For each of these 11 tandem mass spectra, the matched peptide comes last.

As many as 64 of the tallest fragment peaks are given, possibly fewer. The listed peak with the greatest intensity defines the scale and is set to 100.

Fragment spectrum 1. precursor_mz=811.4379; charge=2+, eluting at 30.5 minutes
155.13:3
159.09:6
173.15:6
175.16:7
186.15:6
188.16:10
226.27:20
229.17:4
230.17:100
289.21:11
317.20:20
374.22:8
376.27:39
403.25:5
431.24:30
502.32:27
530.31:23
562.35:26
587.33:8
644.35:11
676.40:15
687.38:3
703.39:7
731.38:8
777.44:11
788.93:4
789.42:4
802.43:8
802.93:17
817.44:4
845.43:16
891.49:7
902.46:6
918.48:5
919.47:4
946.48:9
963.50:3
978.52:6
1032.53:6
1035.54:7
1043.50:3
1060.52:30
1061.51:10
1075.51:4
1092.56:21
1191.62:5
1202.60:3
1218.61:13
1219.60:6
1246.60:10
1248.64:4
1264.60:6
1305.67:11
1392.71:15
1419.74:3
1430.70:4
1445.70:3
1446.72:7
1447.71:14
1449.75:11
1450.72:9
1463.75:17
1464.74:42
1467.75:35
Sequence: [TMT6plex]-SGGVGGSNTNWK[TMT6plex] [confident]
Molecular formula: C64[13C]8H114N18[15N]2O22
Theoretical neutral mass: 1620.8626 Da
Precursor mass error: -0.8 ppm
Bonds covered: 11 of 11
Measured neutral mass: 1620.861 Da
Matched peaks: 376.27 is y1, 562.35 is y2, 676.40 is y3, 777.44 is y4, 891.49 is y5, 978.52 is y6, 1035.54 is y7, 1092.56 is y8, 1191.62 is y9, 1248.64 is y10, 1305.67 is y11, 317.20 is b1, 374.22 is b2, 431.24 is b3, 530.31 is b4, 587.33 is b5, 644.35 is b6, 731.38 is b7, 845.43 is b8, 946.48 is b9, 1060.52 is b10, 1246.60 is b11, 1043.50 is b10-NH3, 289.21 is a1, 403.25 is a3, 502.32 is a4, 703.39 is a7, 817.44 is a8, 918.48 is a9, 802.43 is precursor-H2O^2, 802.93 is precursor-NH3^2, 159.09 is Imm-W, 230.17 is intact tag

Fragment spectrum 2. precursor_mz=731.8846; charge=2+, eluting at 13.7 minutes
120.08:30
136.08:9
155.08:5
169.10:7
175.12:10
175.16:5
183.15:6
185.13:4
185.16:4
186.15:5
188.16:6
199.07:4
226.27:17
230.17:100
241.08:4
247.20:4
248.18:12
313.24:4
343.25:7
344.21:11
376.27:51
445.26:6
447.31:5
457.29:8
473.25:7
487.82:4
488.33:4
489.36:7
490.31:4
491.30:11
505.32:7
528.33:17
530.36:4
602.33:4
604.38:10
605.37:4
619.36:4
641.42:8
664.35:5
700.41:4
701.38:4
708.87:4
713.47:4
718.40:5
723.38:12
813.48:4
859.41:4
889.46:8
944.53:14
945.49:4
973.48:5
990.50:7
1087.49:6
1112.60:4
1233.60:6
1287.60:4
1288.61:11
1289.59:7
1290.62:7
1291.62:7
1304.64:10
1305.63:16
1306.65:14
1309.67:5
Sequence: [TMT6plex]-NETGNNNNK[TMT6plex] [confident]
Molecular formula: C53[13C]8H101N17[15N]2O22
Theoretical neutral mass: 1461.7578 Da
Precursor mass error: -2.1 ppm
Bonds covered: 7 of 8
Measured neutral mass: 1461.755 Da
Matched peaks: 376.27 is y1, 490.31 is y2, 718.40 is y4, 889.46 is y6, 990.50 is y7, 344.21 is b1, 473.25 is b2, 859.41 is b6, 1087.49 is b8, 701.38 is y4-NH3, 973.48 is y7-NH3, 445.26 is a2, 723.38 is precursor-NH3^2, 230.17 is intact tag

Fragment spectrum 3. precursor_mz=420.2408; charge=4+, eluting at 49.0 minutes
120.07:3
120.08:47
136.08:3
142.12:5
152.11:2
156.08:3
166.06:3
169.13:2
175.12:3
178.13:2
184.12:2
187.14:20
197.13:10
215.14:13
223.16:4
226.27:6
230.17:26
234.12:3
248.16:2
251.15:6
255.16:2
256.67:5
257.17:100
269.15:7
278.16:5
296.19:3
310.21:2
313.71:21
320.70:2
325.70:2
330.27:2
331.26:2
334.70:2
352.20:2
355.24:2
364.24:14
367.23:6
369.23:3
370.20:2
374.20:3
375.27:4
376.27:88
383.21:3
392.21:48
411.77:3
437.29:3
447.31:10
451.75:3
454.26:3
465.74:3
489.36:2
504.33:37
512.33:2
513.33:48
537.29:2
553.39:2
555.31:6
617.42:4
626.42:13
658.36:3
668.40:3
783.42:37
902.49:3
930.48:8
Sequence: [TMT6plex]-HSTLDFMLGAK[TMT6plex] [confident]
Molecular formula: C70[13C]8H126N16[15N]2O20S
Theoretical neutral mass: 1676.9326 Da
Precursor mass error: +0.9 ppm
Bonds covered: 10 of 10
Measured neutral mass: 1676.934 Da
Matched peaks: 376.27 is y1, 447.31 is y2, 504.33 is y3, 617.42 is y4, 367.23 is b1, 184.12 is b1^2, 454.26 is b2, 555.31 is b3, 278.16 is b3^2, 668.40 is b4, 334.70 is b4^2, 783.42 is b5, 392.21 is b5^2, 930.48 is b6, 465.74 is b6^2, 537.29 is b3-H2O, 269.15 is b3-H2O^2, 325.70 is b4-H2O^2, 383.21 is b5-H2O^2, 902.49 is a6, 187.14 is int. TL-CO, 197.13 is int. TL-H2O, 215.14 is int. TL, 120.08 is Imm-F, 230.17 is intact tag

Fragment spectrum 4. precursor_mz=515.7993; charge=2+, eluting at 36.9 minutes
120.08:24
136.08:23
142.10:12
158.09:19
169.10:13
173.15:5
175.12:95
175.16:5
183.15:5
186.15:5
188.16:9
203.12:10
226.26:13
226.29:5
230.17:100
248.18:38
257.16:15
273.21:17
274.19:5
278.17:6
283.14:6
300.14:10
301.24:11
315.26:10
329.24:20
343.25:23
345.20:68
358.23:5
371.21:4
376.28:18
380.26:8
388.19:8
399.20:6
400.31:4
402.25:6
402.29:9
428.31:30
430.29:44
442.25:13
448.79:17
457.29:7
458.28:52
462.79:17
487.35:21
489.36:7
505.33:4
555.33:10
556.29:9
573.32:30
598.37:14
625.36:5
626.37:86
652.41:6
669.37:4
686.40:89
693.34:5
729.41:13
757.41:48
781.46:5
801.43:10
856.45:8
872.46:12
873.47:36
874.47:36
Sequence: [TMT6plex]-DLPAMVR [confident]
Molecular formula: C42[13C]4H80N11[15N]O12S
Theoretical neutral mass: 1029.5844 Da
Precursor mass error: -0.3 ppm
Bonds covered: 6 of 6
Measured neutral mass: 1029.584 Da
Matched peaks: 175.12 is y1, 274.19 is y2, 573.32 is y5, 686.40 is y6, 345.20 is b1, 458.28 is b2, 555.33 is b3, 626.37 is b4, 757.41 is b5, 158.09 is y1-NH3, 257.16 is y2-NH3, 556.29 is y5-NH3, 669.37 is y6-NH3, 430.29 is a2, 598.37 is a4, 729.41 is a5, 169.10 is int. PA, 300.14 is int. PAM, 399.20 is int. PAMV, 230.17 is intact tag

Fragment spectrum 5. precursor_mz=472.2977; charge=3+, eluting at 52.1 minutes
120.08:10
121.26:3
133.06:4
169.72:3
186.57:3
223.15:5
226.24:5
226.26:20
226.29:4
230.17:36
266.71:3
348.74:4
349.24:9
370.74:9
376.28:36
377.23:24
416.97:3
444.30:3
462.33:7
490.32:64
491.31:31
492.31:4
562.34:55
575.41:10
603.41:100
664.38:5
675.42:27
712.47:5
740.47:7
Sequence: [TMT6plex]-FLLHLADK[TMT6plex] [confident]
Molecular formula: C62[13C]8H113N13[15N]2O15
Theoretical neutral mass: 1413.8750 Da
Precursor mass error: -2.6 ppm
Bonds covered: 6 of 7
Measured neutral mass: 1413.871 Da
Matched peaks: 376.28 is y1, 562.34 is y3, 675.42 is y4, 377.23 is b1, 490.32 is b2, 603.41 is b3, 740.47 is b4, 370.74 is b4^2, 349.24 is a1, 462.33 is a2, 575.41 is a3, 712.47 is a4, 120.08 is Imm-F, 230.17 is intact tag

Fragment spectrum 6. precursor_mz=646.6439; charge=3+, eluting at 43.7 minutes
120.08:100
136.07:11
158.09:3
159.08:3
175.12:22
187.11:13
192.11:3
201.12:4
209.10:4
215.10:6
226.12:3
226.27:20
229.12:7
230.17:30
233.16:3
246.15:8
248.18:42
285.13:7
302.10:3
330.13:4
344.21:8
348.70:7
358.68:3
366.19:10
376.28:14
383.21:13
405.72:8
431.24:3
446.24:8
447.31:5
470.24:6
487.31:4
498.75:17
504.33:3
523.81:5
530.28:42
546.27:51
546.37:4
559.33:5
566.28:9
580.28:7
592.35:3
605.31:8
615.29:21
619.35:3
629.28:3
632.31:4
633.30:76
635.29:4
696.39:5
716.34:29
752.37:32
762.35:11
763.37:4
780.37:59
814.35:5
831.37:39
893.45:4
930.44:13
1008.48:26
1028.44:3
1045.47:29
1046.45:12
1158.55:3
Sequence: [TMT6plex]-NSDSFIDVDADFHAR [confident]
Molecular formula: C81[13C]4H125N22[15N]O29
Theoretical neutral mass: 1936.9118 Da
Precursor mass error: -1.0 ppm
Bonds covered: 13 of 14
Measured neutral mass: 1936.910 Da
Matched peaks: 175.12 is y1, 246.15 is y2, 383.21 is y3, 192.11 is y3^2, 530.28 is y4, 716.34 is y6, 358.68 is y6^2, 831.37 is y7, 930.44 is y8, 1045.47 is y9, 1158.55 is y10, 344.21 is b1, 431.24 is b2, 546.27 is b3, 633.30 is b4, 780.37 is b5, 893.45 is b6, 1008.48 is b7, 158.09 is y1-NH3, 366.19 is y3-NH3, 814.35 is y7-NH3, 1028.44 is y9-NH3, 615.29 is b4-H2O, 762.35 is b5-H2O, 605.31 is a4, 752.37 is a5, 187.11 is int. DV-CO, 201.12 is int. ID-CO, 209.10 is int. HA, 215.10 is int. DV, 229.12 is int. ID, 285.13 is int. FH, 302.10 is int. DAD, 330.13 is int. DVD, 120.08 is Imm-F, 230.17 is intact tag

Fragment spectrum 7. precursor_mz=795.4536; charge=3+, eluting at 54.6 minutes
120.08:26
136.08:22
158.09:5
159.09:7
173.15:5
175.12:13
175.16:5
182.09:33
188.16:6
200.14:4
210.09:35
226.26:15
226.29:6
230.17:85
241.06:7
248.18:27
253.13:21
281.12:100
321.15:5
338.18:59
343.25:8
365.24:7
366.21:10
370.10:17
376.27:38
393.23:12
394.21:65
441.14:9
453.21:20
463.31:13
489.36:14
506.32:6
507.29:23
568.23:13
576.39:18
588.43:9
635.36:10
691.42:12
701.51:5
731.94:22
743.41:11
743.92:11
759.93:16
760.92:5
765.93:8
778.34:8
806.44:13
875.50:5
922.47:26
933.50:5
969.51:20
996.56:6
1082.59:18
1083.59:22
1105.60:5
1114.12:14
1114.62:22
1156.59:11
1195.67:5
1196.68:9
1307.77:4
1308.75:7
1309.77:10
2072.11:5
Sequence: [TMT6plex]-YLETADYAIREEIVLK[TMT6plex] [confident]
Molecular formula: C104[13C]8H180N22[15N]2O32
Theoretical neutral mass: 2383.3405 Da
Precursor mass error: -0.6 ppm
Bonds covered: 8 of 15
Measured neutral mass: 2383.339 Da
Matched peaks: 376.27 is y1, 489.36 is y2, 588.43 is y3, 701.51 is y4, 731.94 is y10^2, 875.50 is y13^2, 996.56 is y15^2, 393.23 is b1, 506.32 is b2, 635.36 is b3, 922.47 is b6, 365.24 is a1, 136.08 is Imm-Y, 230.17 is intact tag

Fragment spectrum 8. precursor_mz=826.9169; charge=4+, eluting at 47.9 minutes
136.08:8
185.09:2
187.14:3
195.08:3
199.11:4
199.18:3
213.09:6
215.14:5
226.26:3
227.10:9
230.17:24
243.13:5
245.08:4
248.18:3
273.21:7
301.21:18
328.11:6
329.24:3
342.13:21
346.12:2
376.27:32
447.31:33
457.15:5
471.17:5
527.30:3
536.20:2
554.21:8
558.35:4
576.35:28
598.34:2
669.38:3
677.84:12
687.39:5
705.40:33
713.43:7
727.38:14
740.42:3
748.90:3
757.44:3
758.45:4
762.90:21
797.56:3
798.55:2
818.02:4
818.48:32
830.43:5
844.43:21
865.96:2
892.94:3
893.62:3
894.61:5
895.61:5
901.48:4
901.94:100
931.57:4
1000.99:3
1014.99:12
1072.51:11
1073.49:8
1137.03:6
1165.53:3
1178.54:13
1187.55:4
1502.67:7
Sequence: [TMT6plex]-APEAAAAEREEVAYDPEDETILEEAK[TMT6plex] [confident]
Molecular formula: C137[13C]8H228N32[15N]2O53
Theoretical neutral mass: 3303.6400 Da
Precursor mass error: -0.5 ppm
Bonds covered: 18 of 25
Measured neutral mass: 3303.638 Da
Matched peaks: 376.27 is y1, 447.31 is y2, 576.35 is y3, 705.40 is y4, 818.48 is y5, 931.57 is y6, 301.21 is b1, 527.30 is b3, 598.34 is b4, 669.38 is b5, 677.84 is b11^2, 727.38 is b12^2, 762.90 is b13^2, 844.43 is b14^2, 901.94 is b15^2, 1014.99 is b17^2, 1072.51 is b18^2, 1137.03 is b19^2, 1187.55 is b20^2, 558.35 is y3-H2O, 687.39 is y4-H2O, 892.94 is b15-H2O^2, 1178.54 is b20-H2O^2, 273.21 is a1, 185.09 is int. DP-CO, 187.14 is int. TI-CO, 199.11 is int. PE-CO, 213.09 is int. DP, 215.14 is int. TI, 227.10 is int. PE, 243.13 is int. LE, 245.08 is int. ED, 328.11 is int. DET-H2O, 342.13 is int. DPE, 346.12 is int. DET, 457.15 is int. DPED, 471.17 is int. PEDE, 136.08 is Imm-Y, 230.17 is intact tag

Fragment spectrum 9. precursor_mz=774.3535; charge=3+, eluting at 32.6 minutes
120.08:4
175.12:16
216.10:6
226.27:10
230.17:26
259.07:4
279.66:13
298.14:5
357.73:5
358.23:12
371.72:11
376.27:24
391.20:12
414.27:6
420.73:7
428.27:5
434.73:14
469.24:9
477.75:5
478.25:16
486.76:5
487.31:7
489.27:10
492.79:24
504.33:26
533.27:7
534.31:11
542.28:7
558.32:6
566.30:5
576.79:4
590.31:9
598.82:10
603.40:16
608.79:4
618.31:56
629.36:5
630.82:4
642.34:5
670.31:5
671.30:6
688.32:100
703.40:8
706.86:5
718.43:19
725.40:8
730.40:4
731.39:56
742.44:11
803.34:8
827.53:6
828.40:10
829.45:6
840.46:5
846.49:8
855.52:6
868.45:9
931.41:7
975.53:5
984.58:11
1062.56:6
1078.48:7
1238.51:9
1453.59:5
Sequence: [TMT6plex]-QMELHSQC[Carbamidomethyl]FQDPAESER [confident]
Molecular formula: C93[13C]4H150N27[15N]O34S2
Theoretical neutral mass: 2320.0415 Da
Precursor mass error: -1.2 ppm
Bonds covered: 13 of 16
Measured neutral mass: 2320.039 Da
Matched peaks: 175.12 is y1, 391.20 is y3, 688.32 is y6, 803.34 is y7, 931.41 is y8, 1078.48 is y9, 1238.51 is y10, 1453.59 is y12, 358.23 is b1, 489.27 is b2, 618.31 is b3, 731.39 is b4, 868.45 is b5, 434.73 is b5^2, 478.25 is b6^2, 542.28 is b7^2, 670.31 is y6-H2O, 671.30 is y6-NH3, 469.24 is b6-H2O^2, 533.27 is b7-H2O^2, 590.31 is a3, 703.40 is a4, 840.46 is a5, 216.10 is int. SQ, 298.14 is int. PAE, 120.08 is Imm-F, 230.17 is intact tag

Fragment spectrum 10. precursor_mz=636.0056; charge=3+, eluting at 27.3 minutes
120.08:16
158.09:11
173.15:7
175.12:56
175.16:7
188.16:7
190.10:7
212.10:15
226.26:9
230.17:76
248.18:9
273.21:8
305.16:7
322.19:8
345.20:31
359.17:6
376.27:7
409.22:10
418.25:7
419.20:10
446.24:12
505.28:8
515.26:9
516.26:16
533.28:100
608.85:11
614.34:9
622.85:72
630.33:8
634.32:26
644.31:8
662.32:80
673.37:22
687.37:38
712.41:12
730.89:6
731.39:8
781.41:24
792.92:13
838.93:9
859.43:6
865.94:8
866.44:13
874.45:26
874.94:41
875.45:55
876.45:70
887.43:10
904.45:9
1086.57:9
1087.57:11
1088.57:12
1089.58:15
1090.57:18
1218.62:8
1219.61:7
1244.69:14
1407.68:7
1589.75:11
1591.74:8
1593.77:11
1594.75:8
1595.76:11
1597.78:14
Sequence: [TMT6plex]-DTSEPQK[TMT6plex]EPNFR [confident]
Molecular formula: C77[13C]8H134N20[15N]2O27
Theoretical neutral mass: 1904.9998 Da
Precursor mass error: -2.5 ppm
Bonds covered: 9 of 11
Measured neutral mass: 1904.995 Da
Matched peaks: 175.12 is y1, 322.19 is y2, 730.89 is y10^2, 781.41 is y11^2, 345.20 is b1, 446.24 is b2, 533.28 is b3, 662.32 is b4, 887.43 is b6, 1244.69 is b7, 622.85 is b7^2, 687.37 is b8^2, 792.92 is b10^2, 866.44 is b11^2, 158.09 is y1-NH3, 305.16 is y2-NH3, 419.20 is y3-NH3, 516.26 is y4-NH3, 515.26 is b3-H2O, 644.31 is b4-H2O, 614.34 is b7-NH3^2, 418.25 is a2, 505.28 is a3, 634.32 is a4, 859.43 is a6, 630.33 is precursor-NH3^3, 212.10 is int. PN, 359.17 is int. PNF, 712.41 is int. EPQK[TMT6plex], 120.08 is Imm-F, 230.17 is intact tag, 731.39 is y10^2 M+1

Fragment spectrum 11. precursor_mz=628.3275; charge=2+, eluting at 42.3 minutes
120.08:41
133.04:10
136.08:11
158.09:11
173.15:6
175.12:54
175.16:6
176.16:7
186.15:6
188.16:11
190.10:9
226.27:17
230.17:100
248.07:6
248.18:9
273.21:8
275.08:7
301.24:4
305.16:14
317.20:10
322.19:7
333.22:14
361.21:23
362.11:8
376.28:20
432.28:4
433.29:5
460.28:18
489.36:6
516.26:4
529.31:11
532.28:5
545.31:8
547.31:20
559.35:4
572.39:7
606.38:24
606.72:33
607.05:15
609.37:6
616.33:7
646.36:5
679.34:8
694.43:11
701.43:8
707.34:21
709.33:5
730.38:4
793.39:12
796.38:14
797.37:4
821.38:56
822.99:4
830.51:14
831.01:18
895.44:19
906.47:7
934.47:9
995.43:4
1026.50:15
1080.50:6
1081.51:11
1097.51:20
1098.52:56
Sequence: [TMT6plex]-MVSC[Carbamidomethyl]NIFR [confident]
Molecular formula: C51[13C]4H91N14[15N]O14S2
Theoretical neutral mass: 1254.6416 Da
Precursor mass error: -0.9 ppm
Bonds covered: 7 of 7
Measured neutral mass: 1254.640 Da
Matched peaks: 175.12 is y1, 322.19 is y2, 796.38 is y6, 895.44 is y7, 361.21 is b1, 460.28 is b2, 547.31 is b3, 707.34 is b4, 821.38 is b5, 934.47 is b6, 158.09 is y1-NH3, 305.16 is y2-NH3, 532.28 is y4-NH3, 333.22 is a1, 432.28 is a2, 679.34 is a4, 793.39 is a5, 906.47 is a6, 362.11 is int. SC[Carbamidomethyl]N, 120.08 is Imm-F, 133.04 is Imm-C(cam), 230.17 is intact tag

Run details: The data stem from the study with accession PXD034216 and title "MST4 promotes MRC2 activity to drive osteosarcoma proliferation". Derived from Homo sapiens. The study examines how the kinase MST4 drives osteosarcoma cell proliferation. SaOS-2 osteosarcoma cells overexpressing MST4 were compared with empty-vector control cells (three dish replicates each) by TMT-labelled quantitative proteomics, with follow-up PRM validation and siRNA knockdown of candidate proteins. The sample: strain: SaOS-2; material: osteosarcoma cells; tmt mix: MST4 overexpression and empty vector control, three replicates each. Digestion was done with trypsin. Spectra from Orbitrap Fusion, fragmentation method HCD.